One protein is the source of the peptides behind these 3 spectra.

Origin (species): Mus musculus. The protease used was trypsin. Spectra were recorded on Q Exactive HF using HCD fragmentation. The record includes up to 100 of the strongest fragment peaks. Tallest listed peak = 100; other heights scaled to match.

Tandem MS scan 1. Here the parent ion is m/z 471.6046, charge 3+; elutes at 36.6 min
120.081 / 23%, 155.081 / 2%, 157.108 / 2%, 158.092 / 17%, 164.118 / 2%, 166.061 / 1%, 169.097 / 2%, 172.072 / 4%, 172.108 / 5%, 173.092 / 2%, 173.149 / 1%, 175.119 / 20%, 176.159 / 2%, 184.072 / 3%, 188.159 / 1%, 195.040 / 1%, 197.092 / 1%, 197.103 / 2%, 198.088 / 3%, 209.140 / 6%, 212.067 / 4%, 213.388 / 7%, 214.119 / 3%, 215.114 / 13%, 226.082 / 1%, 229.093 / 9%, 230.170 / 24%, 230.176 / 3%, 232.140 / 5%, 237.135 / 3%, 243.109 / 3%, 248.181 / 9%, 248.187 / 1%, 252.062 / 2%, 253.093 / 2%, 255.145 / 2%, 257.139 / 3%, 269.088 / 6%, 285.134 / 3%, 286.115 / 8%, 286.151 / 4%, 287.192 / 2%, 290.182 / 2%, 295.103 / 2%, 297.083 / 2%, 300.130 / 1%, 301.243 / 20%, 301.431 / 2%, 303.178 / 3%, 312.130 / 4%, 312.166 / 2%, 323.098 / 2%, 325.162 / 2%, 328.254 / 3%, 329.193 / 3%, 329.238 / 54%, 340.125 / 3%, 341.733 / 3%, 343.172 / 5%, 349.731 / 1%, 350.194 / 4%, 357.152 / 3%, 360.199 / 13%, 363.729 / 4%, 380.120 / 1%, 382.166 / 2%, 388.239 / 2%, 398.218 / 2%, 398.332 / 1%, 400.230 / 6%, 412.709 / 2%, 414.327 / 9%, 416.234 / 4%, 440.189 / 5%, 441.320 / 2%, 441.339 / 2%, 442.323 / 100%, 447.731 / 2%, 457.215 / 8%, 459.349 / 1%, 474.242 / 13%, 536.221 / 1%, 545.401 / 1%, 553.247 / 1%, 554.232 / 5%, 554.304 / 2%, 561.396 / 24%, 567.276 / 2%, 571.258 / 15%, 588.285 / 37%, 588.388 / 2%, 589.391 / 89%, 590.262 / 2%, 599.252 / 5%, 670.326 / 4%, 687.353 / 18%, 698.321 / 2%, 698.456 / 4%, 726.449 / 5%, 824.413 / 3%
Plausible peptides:
  [+229.1629]-VLFHVNNGAGR | 0.99
Assigned peaks: 442.323 (b2), 589.391 (b3), 329.238 (b1), 588.285 (y6), 230.170 (tag ion), 561.396 (a3), 120.081 (Imm-F), 175.119 (y1), 301.243 (a1), 687.353 (y7), 158.092 (y1-NH3), 571.258 (y6-NH3), 474.242 (y5), 360.199 (y4), 215.114 (y2-NH3), 229.093 (internal-NN), 414.327 (a2), 286.115 (internal-NNG), 457.215 (y5-NH3), 209.140 (internal-HV-CO), 343.172 (y4-NH3), 726.449 (b4), 232.140 (y2), 363.729 (b4++), 698.456 (a4), 670.326 (y7-NH3), 286.151 (y3-NH3), 172.072 (internal-NG), 243.109 (internal-NGA), 303.178 (y3), 214.119 (internal-VN), 357.152 (internal-NNGA), 285.134 (internal-FH), 237.135 (internal-HV), 824.413 (y8), 257.139 (internal-FH-CO), 412.709 (y8++), 157.108 (y1-H2O), 398.218 (internal-LFH), 300.130 (internal-NGAG)

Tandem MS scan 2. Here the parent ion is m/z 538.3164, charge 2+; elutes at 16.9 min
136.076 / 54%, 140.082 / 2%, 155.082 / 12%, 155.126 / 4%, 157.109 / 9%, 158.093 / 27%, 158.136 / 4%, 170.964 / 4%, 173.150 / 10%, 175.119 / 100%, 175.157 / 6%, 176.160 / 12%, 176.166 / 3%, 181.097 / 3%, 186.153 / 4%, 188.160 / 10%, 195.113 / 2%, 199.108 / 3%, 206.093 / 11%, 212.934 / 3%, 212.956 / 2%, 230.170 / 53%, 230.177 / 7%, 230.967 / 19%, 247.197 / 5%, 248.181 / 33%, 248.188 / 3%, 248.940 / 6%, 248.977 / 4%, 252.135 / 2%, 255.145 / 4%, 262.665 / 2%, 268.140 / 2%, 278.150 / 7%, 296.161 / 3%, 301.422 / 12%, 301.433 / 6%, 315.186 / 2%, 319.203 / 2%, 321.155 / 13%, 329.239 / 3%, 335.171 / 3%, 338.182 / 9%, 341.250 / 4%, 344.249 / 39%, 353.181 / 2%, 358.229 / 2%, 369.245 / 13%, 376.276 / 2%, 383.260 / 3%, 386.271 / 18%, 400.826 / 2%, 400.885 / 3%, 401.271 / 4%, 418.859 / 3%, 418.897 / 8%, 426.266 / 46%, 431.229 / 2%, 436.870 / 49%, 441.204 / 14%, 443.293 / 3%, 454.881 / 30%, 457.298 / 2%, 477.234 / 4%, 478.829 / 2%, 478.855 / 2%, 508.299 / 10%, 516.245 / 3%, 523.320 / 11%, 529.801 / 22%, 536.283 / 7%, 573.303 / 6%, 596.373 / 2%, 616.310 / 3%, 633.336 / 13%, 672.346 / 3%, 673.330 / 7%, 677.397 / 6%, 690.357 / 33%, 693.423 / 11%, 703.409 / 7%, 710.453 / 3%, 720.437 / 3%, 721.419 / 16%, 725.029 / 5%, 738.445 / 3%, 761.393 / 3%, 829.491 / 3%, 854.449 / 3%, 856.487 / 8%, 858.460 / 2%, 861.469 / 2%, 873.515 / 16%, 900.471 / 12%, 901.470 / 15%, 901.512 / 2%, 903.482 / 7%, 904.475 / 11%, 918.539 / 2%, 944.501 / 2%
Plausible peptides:
  [+229.1629]-RGPPTYR | 0.99
Assigned peaks: 175.119 (y1), 136.076 (Imm-Y), 230.170 (tag ion), 426.266 (b2-NH3), 690.357 (y6), 158.093 (y1-NH3), 529.801 (p-NH3++), 386.271 (b1), 873.515 (a6), 721.419 (b5-NH3), 321.155 (y2-NH3), 633.336 (y5), 523.320 (b3-NH3), 338.182 (y2), 157.109 (y1-H2O), 278.150 (internal-PPT-H2O), 673.330 (y6-NH3), 536.283 (y4), 672.346 (y6-H2O), 720.437 (b5-H2O), 616.310 (y5-NH3), 443.293 (b2), 710.453 (a5), 296.161 (internal-PPT), 738.445 (b5), 319.203 (b4++), 353.181 (internal-GPPT), 252.135 (internal-GPP), 901.512 (b6)

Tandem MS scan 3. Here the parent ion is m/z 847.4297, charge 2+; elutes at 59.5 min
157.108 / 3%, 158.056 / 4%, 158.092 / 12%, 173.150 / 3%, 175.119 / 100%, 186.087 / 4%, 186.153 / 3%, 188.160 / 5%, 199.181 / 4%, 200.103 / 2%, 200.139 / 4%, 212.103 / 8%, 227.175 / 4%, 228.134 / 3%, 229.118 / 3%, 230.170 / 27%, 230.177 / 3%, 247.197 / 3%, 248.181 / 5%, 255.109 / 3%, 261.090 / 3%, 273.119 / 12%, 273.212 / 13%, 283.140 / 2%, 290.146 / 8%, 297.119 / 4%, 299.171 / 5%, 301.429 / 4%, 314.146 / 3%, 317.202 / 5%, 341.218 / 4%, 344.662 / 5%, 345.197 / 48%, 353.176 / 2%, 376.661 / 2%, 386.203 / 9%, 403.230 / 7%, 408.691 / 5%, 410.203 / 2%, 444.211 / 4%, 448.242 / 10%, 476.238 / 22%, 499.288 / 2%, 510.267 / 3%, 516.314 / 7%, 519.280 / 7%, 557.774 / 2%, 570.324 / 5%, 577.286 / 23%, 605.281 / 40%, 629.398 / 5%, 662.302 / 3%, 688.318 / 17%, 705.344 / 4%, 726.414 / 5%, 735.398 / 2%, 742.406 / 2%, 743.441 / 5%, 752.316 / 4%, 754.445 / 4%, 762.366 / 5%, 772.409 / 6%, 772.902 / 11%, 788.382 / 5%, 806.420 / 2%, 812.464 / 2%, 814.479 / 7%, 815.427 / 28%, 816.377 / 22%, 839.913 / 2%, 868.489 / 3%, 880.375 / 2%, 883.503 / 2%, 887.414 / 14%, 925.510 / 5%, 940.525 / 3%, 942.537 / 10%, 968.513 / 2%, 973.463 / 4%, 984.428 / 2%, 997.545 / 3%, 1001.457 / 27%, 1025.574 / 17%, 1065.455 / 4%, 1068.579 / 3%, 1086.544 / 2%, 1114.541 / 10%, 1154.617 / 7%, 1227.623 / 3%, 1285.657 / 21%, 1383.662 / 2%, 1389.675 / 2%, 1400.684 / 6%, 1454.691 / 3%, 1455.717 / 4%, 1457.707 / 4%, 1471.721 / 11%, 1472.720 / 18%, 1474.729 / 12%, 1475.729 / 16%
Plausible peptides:
  [+229.1629]-DMEM[+15.9949]QANLLLDR | 0.99
Assigned peaks: 175.119 (y1), 345.197 (b1), 605.281 (b3), 815.427 (p-CH4SO++), 1001.457 (b7-CH4SO), 230.170 (tag ion), 577.286 (a3), 476.238 (b2), 816.377 (b5-CH4SO), 1285.657 (y11-CH4SO), 1025.574 (y9-CH4SO), 688.318 (b4-CH4SO), 887.414 (b6-CH4SO), 273.119 (y2-NH3), 158.092 (y1-NH3), 942.537 (y8), 448.242 (a2), 1114.541 (b8-CH4SO), 386.203 (y3-NH3), 290.146 (y2), 403.230 (y3), 516.314 (y4), 1154.617 (y10-CH4SO), 814.479 (y7), 317.202 (a1), 299.171 (internal-ANL), 629.398 (y5), 925.510 (y8-NH3), 726.414 (y6-NH3), 743.441 (y6), 199.181 (internal-LL-CO), 186.087 (internal-AN), 752.316 (b4), 227.175 (internal-LL), 200.139 (internal-NL-CO), 341.218 (internal-NLL), 1065.455 (b7), 157.108 (y1-H2O), 229.118 (internal-LD), 1227.623 (b9-CH4SO), 314.146 (internal-QAN), 261.090 (internal-ME), 228.134 (internal-NL), 880.375 (b5), 499.288 (y4-NH3), 200.103 (internal-QA)

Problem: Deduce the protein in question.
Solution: Laminin subunit alpha-1 (Lama1, P19137).